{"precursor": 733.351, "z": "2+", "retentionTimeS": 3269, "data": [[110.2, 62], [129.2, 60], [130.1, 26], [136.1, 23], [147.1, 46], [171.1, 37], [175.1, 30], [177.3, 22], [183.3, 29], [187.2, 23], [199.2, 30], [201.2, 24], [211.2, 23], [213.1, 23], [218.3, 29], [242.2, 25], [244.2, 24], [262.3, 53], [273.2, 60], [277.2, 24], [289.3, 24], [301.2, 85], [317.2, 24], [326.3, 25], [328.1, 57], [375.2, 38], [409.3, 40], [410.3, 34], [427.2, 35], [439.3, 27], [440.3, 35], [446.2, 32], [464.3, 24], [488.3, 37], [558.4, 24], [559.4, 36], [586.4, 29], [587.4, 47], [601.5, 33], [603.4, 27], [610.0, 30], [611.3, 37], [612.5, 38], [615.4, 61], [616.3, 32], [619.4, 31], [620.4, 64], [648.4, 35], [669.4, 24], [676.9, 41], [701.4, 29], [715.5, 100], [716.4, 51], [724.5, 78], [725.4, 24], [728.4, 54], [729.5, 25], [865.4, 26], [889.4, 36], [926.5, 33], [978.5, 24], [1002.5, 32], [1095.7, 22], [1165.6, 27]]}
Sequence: HYYLGN[Deamidated]ADEIAAK
Assignment confidence: 0.70
Runners-up: none
Neutral mass: 1464.687 Da
Fragment matches:
129.2 → y_1-H2O+
136.1 → imm(Y)
147.1 → y_1+
201.2 → y_2-NH3+
218.3 → y_2+
273.2 → a_2+
289.3 → y_3+
301.2 → b_2+
446.2 → b_3-H2O+
464.3 → b_3+
559.4 → b_4-H2O+
724.5 → parent-H2O++
889.4 → y_9+
1002.5 → y_10+
1165.6 → y_11+

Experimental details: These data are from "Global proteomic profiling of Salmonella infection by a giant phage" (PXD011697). Sample: Salmonella phage SPN3US. The sample: material: cells; medium: M9CA medium with glucose. Proteolysis: trypsin. Source instrument: Orbitrap Fusion Lumos. Fragment tolerance: 0.5 m/z.